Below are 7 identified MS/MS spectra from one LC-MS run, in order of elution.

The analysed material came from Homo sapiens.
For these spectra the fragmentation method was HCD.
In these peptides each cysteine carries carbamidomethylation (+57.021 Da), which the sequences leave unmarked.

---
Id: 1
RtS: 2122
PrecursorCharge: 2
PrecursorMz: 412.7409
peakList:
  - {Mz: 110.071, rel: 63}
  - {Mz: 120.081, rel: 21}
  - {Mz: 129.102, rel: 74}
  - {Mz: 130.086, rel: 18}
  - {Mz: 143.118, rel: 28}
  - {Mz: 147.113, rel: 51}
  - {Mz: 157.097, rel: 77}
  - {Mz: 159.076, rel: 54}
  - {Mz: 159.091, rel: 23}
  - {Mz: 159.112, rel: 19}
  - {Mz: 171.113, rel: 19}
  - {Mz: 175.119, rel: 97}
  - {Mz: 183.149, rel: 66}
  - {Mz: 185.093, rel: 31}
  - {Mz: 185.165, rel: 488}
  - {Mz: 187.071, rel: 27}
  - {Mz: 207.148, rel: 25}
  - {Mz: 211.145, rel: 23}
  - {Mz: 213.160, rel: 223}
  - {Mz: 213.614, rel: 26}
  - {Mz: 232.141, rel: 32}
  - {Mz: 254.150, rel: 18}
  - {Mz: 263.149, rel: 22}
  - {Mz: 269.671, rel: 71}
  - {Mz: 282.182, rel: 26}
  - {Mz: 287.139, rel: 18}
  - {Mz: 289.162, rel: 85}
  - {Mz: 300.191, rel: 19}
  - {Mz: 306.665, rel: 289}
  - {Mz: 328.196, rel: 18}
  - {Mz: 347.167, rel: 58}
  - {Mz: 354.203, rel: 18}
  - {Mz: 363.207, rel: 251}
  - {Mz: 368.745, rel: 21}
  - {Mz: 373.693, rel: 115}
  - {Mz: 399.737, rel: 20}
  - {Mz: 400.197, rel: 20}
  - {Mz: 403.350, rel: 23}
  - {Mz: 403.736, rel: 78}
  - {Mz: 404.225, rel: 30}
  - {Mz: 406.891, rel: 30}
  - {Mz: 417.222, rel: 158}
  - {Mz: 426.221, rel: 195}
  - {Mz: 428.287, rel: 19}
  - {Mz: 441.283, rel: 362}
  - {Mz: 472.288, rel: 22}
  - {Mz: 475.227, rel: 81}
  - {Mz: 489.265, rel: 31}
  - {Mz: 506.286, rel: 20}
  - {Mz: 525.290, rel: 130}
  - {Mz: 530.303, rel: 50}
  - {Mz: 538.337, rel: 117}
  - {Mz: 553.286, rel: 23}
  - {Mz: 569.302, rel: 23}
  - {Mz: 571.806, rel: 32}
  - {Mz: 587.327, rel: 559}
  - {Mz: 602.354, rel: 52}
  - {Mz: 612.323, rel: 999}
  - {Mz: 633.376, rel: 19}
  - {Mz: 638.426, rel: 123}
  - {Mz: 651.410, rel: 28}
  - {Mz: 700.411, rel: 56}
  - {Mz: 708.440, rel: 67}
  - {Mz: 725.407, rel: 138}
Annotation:
175.119,y1 +R
289.162,y2 +N
426.221,y3 +H
525.290,y4 +V
263.149,y4^2
612.323,y5 +S
306.665,y5^2
725.407,y6 +L
363.207,y6^2
213.160,b2 +VL
300.191,b3 +S
354.203,y6-H2O^2
282.182,b3-H2O
185.165,a2
403.736,precursor-H2O^2
404.225,precursor-NH3^2
110.071,H immonium
Hits:
- VLSVHNR (confidence 99%)
Organism: Homo sapiens

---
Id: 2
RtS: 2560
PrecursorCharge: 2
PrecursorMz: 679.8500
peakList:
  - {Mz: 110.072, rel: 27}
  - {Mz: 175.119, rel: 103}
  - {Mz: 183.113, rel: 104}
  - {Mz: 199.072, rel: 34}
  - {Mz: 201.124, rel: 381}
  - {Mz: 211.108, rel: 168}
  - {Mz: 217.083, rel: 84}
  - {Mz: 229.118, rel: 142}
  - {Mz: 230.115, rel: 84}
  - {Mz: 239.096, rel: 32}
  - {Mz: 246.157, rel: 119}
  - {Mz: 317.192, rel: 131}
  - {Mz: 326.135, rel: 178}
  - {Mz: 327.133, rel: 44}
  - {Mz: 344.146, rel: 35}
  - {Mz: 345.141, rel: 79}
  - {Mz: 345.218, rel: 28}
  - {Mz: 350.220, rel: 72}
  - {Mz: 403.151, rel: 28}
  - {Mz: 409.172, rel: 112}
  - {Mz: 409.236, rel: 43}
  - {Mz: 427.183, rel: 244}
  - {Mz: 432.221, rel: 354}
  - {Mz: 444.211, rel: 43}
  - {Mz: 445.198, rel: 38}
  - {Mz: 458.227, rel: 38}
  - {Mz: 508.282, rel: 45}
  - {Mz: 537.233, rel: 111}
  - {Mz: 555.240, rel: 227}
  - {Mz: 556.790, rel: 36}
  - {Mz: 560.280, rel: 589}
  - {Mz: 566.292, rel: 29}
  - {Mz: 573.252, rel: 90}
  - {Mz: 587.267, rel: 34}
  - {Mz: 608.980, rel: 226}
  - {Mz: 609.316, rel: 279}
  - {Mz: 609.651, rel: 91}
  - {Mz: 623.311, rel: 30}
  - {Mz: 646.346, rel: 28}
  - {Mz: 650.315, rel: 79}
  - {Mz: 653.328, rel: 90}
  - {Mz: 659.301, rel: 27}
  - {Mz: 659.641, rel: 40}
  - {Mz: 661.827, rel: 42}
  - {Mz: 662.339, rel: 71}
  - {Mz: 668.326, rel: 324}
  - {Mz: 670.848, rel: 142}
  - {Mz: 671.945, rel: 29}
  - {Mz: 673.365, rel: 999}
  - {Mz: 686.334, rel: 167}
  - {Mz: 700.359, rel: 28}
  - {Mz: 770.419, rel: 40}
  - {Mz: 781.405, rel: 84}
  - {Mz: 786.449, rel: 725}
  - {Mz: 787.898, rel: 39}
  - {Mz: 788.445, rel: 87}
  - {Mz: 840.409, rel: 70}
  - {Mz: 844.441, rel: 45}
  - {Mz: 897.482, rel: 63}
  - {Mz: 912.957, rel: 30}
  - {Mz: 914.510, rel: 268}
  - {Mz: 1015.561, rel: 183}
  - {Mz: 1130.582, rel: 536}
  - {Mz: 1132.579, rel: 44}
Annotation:
175.119,y1 +R
246.157,y2 +A
317.192,y3 +A
432.221,y4 +D
560.280,y5 +Q
673.365,y6 +L
786.449,y7 +L
914.510,y8 +Q
1015.561,y9 +T
508.282,y9^2
1130.582,y10 +D
229.118,b2 +EV
344.146,b3 +D
445.198,b4 +T
573.252,b5 +Q
686.334,b6 +L
897.482,y8-NH3
556.790,y10-H2O^2
211.108,b2-H2O
326.135,b3-H2O
427.183,b4-H2O
555.240,b5-H2O
668.326,b6-H2O
781.405,b7-H2O
201.124,a2
670.848,precursor-H2O^2
199.072,internal DT-H2O
217.083,internal DT
230.115,internal TQ
327.133,internal DTQ-H2O
345.141,internal DTQ
444.211,internal VDTQ
458.227,internal DTQL
Hits:
- EVDTQLLQDAAR (confidence 99%)
Organism: Homo sapiens

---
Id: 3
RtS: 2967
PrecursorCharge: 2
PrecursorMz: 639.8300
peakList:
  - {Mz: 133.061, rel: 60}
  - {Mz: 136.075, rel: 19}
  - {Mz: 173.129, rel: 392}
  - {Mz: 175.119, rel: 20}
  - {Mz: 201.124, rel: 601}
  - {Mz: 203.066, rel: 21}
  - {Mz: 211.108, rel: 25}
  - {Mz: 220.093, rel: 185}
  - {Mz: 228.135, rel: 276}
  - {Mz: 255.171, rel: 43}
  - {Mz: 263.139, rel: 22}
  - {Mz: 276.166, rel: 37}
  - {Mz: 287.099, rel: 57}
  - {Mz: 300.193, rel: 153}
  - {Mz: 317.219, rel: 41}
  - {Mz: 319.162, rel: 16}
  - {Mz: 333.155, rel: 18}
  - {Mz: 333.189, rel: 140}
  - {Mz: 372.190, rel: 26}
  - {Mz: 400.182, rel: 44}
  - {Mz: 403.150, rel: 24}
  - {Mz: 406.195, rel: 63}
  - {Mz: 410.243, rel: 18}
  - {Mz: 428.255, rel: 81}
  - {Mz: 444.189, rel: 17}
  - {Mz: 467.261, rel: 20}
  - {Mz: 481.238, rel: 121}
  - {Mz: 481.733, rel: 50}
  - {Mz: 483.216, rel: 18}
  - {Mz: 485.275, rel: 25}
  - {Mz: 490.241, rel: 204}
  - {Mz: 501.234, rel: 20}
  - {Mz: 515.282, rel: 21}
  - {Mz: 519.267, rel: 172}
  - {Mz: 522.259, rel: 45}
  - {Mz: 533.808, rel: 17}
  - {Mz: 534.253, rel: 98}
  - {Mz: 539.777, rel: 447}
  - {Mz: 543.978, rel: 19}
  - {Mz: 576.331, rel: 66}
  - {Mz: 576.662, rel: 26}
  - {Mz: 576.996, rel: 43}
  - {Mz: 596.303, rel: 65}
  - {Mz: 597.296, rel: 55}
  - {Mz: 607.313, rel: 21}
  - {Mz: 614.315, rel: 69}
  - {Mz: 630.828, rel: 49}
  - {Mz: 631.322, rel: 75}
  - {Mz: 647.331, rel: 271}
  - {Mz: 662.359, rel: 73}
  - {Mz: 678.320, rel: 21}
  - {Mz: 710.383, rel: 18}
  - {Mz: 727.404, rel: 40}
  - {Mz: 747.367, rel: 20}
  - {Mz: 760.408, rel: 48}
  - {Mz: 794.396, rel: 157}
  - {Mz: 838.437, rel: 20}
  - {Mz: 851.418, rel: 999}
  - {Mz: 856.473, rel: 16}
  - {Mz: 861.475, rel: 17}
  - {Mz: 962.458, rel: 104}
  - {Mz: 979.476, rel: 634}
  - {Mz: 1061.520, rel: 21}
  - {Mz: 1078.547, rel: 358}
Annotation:
175.119,y1 +R
276.166,y2 +T
333.189,y3 +G
519.267,y4 +W
647.331,y5 +Q
794.396,y6 +F
851.418,y7 +G
979.476,y8 +Q
490.241,y8^2
1078.547,y9 +V
539.777,y9^2
201.124,b2 +SI
300.193,b3 +V
428.255,b4 +Q
485.275,b5 +G
760.408,b7 +FQ
962.458,y8-NH3
481.238,y8-H2O^2
481.733,y8-NH3^2
1061.520,y9-NH3
410.243,b4-H2O
467.261,b5-H2O
173.129,a2
630.828,precursor-H2O^2
631.322,precursor-NH3^2
228.135,internal VQ
333.155,internal QGF
Hits:
- SIVQGFQWGTR (confidence 90%)
Organism: Homo sapiens

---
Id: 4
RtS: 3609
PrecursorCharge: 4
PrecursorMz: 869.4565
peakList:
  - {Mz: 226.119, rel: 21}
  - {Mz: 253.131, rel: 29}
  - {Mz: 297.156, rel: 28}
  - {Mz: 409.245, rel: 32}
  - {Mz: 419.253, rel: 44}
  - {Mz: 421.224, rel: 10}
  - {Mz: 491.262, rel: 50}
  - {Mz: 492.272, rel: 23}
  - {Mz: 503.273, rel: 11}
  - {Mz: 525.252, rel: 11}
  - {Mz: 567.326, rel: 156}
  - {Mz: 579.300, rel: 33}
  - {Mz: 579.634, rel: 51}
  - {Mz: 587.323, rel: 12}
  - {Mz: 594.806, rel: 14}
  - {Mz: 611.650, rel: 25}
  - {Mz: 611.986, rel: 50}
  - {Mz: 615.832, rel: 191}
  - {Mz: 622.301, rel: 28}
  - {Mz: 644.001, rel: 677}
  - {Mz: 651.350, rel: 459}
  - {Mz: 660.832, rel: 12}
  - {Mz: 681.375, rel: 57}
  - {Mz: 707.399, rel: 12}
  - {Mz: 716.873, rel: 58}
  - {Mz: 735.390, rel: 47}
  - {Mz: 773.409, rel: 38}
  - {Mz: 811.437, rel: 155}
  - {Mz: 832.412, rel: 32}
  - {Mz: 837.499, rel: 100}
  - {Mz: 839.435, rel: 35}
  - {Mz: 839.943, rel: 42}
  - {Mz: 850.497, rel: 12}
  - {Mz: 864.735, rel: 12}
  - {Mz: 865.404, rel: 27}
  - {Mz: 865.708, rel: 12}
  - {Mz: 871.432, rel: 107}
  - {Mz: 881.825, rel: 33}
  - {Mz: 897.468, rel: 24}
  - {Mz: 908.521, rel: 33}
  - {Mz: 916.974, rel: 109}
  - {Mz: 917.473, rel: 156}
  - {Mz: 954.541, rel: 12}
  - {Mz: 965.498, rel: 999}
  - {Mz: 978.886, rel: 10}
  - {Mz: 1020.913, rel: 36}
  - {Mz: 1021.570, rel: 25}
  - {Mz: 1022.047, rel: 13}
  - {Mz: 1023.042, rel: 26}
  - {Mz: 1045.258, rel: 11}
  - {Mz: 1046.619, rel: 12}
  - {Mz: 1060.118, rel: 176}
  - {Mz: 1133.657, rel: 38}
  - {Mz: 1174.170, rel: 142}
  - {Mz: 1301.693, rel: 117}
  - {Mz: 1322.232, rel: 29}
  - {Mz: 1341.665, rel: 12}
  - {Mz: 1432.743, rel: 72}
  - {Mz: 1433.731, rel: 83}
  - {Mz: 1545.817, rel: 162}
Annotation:
253.131,y2 +PH
421.224,y4 +PA
1341.665,y13
579.300,y17^3
916.974,y18^2 +P
611.650,y18^3
965.498,y19^2 +P
644.001,y19^3
1022.047,y20^2 +I
409.245,b4
811.437,b8
1301.693,b14
1432.743,b15 +M
1545.817,b16 +I
226.119,internal PAG
297.156,internal PAGA
491.262,internal PPPAGA
525.252,internal PPAGAM
579.634,y17^3 iso1
611.986,y18^3 iso1
917.473,y18^2 iso1
Hits:
- IPPTPFSAPPPAGAMIPPPPSLPGPPRPGMMPAPH (confidence 90%)
Organism: Homo sapiens

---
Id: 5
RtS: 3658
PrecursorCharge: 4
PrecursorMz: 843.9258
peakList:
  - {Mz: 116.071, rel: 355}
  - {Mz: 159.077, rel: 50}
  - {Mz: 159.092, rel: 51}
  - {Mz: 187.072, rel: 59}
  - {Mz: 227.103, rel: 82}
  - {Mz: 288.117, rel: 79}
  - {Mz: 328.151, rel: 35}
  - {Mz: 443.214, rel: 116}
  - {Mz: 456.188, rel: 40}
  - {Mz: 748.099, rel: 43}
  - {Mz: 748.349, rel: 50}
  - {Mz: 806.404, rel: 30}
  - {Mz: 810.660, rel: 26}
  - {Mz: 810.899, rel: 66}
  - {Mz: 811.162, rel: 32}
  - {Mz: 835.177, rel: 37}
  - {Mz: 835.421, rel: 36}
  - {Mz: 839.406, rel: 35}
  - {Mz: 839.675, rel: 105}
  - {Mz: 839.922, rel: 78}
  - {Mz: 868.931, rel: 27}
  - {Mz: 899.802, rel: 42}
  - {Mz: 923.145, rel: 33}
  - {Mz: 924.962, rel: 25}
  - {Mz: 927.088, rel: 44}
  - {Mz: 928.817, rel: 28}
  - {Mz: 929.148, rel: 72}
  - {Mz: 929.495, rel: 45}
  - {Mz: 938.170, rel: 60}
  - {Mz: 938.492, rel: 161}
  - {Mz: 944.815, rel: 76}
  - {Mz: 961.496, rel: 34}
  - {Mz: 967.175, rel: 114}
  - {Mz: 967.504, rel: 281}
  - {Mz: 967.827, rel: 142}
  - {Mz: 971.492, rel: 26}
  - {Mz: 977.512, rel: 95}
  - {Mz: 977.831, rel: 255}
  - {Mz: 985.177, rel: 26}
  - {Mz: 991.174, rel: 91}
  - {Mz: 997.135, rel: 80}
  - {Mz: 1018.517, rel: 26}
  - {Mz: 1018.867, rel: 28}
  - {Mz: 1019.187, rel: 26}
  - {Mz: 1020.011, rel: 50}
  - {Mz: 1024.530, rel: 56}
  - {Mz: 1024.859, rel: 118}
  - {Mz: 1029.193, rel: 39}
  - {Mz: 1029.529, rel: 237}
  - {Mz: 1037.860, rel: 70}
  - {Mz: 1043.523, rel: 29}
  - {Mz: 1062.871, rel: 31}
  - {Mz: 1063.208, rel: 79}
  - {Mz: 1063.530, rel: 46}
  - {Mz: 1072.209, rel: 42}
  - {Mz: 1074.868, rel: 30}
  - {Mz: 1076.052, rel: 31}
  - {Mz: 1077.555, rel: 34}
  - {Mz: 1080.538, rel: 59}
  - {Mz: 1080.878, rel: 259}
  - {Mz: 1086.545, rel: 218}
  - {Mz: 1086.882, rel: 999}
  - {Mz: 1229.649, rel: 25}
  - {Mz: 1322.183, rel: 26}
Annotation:
116.071,y1 +P
443.214,y4 +PTE
868.931,y15^2
1076.052,y19^2
938.170,y25^3
967.175,y26^3 +S
1029.193,y27^3 +W
1062.871,y28^3 +T
187.072,b2 +DA
288.117,b3 +T
977.512,b26^3
1043.523,b28^3 +PT
1086.545,b29^3 +E
227.103,y2-H2O
328.151,y3-H2O
456.188,b4-H2O
159.077,a2
839.406,precursor-H2O^4
839.675,precursor-NH3^4
159.092,W immonium
839.922,precursor-NH3^4 iso1
967.504,y26^3 iso1
1063.208,y28^3 iso1
Hits:
- DATWSPLNHSLLTTVGWDHQVVHHVVPTEP (confidence 90%)
Organism: Homo sapiens

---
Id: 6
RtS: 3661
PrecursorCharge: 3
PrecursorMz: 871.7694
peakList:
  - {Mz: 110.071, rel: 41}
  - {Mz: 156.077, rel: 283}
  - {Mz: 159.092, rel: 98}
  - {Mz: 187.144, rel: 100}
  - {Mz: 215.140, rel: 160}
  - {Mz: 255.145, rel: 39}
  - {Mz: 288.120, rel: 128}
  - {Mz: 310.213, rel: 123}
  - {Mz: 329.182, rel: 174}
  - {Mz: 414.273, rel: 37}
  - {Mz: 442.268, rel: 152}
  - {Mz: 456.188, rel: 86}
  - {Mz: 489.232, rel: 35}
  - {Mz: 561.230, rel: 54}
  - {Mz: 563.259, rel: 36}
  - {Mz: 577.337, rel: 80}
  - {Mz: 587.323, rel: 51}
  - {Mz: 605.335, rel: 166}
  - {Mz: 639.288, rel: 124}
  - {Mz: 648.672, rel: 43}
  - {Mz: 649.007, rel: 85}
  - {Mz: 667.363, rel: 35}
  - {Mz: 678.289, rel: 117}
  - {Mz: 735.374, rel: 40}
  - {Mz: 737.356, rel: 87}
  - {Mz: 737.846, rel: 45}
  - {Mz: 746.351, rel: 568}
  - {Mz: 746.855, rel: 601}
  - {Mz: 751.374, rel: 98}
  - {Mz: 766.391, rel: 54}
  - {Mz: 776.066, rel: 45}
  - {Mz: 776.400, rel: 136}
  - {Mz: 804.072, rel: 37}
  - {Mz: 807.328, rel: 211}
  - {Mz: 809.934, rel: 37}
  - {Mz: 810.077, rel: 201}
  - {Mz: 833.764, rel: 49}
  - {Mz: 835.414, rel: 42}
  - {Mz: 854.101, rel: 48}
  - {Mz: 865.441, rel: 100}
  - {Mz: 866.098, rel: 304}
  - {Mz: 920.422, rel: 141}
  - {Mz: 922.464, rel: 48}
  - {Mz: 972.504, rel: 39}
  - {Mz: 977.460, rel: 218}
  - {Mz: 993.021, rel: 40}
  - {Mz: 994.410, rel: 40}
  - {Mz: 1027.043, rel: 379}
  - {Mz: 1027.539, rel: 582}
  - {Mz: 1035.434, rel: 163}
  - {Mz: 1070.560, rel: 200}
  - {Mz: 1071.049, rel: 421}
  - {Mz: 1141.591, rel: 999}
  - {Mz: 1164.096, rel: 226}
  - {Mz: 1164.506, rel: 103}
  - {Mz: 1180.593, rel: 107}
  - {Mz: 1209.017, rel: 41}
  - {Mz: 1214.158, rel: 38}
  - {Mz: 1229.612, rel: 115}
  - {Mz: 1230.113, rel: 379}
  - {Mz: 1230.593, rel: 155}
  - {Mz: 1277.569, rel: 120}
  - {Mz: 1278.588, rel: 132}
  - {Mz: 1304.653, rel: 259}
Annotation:
156.077,y1 +H
255.145,y2 +V
977.460,y8
489.232,y8^2
1027.043,y18^2
1070.560,y19^2 +S
776.066,y20^3 +W
288.120,b3 +DAT
561.230,b5 +WS
1229.612,b22^2
456.188,b4-H2O
866.098,precursor-NH3^3
110.071,H immonium
159.092,W immonium
1027.539,y18^2 iso1
Hits:
- DATWSPLNHSLLTTVGWDHQVVH (confidence 90%)
Organism: Homo sapiens

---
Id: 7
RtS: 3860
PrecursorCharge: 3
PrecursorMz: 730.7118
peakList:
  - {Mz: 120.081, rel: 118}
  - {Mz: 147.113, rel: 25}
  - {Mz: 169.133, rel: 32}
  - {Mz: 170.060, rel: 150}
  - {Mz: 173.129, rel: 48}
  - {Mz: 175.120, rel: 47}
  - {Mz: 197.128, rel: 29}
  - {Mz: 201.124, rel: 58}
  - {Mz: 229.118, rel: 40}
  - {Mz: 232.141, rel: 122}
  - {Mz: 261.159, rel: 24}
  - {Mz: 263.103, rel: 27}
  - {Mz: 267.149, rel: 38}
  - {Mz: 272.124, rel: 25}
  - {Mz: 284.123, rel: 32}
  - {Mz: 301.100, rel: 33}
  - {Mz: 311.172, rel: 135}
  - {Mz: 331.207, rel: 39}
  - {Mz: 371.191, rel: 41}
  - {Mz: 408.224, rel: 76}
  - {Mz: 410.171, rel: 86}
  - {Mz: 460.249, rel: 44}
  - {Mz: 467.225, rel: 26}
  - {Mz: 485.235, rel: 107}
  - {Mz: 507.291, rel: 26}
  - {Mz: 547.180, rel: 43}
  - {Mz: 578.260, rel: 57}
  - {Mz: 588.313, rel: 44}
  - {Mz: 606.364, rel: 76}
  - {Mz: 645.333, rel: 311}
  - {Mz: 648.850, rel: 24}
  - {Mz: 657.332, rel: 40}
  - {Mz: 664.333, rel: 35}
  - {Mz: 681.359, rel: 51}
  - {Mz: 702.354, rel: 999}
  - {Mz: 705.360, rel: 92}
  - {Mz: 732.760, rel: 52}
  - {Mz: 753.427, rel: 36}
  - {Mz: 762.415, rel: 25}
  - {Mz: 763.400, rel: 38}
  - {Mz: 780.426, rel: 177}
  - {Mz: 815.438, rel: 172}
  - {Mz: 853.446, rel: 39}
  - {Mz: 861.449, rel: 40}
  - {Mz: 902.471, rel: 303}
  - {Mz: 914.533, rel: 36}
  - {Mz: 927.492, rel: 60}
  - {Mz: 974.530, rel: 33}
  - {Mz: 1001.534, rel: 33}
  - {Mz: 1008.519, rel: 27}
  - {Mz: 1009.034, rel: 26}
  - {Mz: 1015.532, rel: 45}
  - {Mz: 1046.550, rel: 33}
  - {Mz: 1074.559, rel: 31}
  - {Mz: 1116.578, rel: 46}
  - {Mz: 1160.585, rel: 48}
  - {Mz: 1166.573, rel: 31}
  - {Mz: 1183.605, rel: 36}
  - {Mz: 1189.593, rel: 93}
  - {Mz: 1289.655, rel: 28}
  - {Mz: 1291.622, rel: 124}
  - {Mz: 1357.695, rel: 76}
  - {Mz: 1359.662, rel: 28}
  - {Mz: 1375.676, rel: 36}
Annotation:
175.120,y1 +R
232.141,y2 +G
331.207,y3 +V
460.249,y4 +E
588.313,y5 +Q
645.333,y6 +G
702.354,y7 +G
815.438,y8 +I
408.224,y8^2
902.471,y9 +S
1001.534,y10 +V
1116.578,y11 +D
853.446,y16^2
1008.519,y19^2 +PVN
272.124,b3 +SSP
371.191,b4 +V
485.235,b5 +N
681.359,b7 +PV
780.426,b8 +V
927.492,b9 +F
1074.559,b10 +F
1189.593,b11 +D
1375.676,b13 +VS
467.225,b5-H2O
664.333,b7-NH3
762.415,b8-H2O
763.400,b8-NH3
1357.695,b13-H2O
169.133,internal PV-CO
173.129,internal SI-CO
197.128,internal PV
201.124,internal SI
229.118,internal EV
263.103,internal FD
311.172,internal PVN
410.171,internal FFD
507.291,internal PVNPV
606.364,internal PVNPVV
705.360,internal PVVFFD
120.081,F immonium
Hits:
- SSPVNPVVFFDVSIGGQEVGR (confidence 99%)
Organism: Homo sapiens